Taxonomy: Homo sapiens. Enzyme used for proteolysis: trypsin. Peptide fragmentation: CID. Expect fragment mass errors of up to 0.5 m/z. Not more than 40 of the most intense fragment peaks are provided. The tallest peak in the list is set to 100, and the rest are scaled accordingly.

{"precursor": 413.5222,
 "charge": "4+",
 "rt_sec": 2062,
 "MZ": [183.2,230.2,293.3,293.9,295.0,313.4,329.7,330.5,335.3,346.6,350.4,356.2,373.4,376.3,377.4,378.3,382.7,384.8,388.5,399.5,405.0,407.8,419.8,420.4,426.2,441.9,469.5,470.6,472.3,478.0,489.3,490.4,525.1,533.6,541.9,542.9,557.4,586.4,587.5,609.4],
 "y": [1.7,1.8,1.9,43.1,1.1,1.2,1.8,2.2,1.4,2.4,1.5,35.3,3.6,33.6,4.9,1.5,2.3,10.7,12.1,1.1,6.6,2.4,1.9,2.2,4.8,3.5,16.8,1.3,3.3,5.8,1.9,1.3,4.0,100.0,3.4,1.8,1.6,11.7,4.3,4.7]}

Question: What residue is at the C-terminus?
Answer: K, lysine.

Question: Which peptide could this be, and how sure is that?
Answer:
#1 [TMT6plex]-RPEILVQPLK[TMT6plex] (very likely, 90%)

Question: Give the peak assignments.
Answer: b7^2 533.6; y3^2 293.9; y1 376.3; b6^2 469.5; y3 586.4; y1 isotope 377.4; y3 isotope 587.5